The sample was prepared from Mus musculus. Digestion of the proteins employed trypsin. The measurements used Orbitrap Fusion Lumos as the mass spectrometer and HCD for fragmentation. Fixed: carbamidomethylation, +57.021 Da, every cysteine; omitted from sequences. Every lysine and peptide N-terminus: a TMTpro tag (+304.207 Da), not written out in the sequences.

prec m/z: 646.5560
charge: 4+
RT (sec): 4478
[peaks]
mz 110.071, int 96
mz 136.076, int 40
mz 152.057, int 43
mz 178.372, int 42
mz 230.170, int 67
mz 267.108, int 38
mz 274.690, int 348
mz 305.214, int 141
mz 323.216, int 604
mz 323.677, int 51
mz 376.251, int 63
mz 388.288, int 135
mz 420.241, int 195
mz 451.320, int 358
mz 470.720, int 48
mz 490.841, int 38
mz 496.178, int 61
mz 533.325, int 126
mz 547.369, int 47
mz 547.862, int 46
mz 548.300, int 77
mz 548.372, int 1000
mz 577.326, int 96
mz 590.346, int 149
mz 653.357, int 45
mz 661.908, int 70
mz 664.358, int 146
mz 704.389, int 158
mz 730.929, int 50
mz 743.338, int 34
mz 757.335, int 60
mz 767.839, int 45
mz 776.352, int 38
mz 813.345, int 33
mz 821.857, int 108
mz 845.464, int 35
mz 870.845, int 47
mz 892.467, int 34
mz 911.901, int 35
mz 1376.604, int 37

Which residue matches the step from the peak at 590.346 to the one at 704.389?
A difference of 114.043 is observed; it matches asparagine (N), residue mass 114.043.

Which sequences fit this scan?
DLGNCS[Phospho]DVDNHEPTPPK (almost certain, 99%)

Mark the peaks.
110.071 = Imm-H, 267.108 = int. HE, 274.690 = y2++, 305.214 = cleaved tag, 323.216 = y3++, 420.241 = b1+, 451.320 = y1+, 496.178 = int. DNHE, 533.325 = b2+, 548.372 = y2+, 590.346 = b3+, 704.389 = b4+, 757.335 = b11-H3PO4++, 821.857 = b12-H3PO4++, 870.845 = b12++, 1376.604 = b10-H3PO4+

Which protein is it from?
G patch domain-containing protein 4 (Gpatch4, Q3TFK5), residues 125 to 141.

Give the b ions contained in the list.
b1, b2, b3, b4 and b12.